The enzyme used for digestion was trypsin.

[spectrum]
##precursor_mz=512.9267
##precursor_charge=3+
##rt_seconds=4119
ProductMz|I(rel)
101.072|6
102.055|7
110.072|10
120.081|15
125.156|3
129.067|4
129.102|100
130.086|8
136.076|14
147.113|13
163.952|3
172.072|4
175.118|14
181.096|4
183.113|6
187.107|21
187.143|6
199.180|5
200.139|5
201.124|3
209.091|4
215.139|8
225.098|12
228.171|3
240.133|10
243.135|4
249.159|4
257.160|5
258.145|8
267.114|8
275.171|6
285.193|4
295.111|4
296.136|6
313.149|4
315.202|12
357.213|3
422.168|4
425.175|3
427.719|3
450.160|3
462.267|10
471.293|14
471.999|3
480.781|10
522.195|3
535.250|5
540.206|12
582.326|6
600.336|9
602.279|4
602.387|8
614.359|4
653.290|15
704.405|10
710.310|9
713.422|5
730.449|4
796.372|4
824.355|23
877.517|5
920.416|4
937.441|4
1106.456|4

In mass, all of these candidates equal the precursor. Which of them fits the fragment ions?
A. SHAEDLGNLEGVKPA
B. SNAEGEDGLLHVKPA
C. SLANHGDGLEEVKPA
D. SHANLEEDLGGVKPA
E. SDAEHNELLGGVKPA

The answer is A.

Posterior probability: 99%
Marked peaks: 102.055 -> imm E, 110.072 -> imm H, 187.107 -> y2, 225.098 -> b2, 285.193 -> int(GVK), 296.136 -> b3, 315.202 -> y3, 357.213 -> y7^2+, 425.175 -> b4, 471.293 -> y5, 522.195 -> b5-H2O, 540.206 -> b5, 582.326 -> y6-H2O, 600.336 -> y6, 653.290 -> b6, 710.310 -> b7, 713.422 -> y7, 824.355 -> b8, 920.416 -> b9-NH3, 937.441 -> b9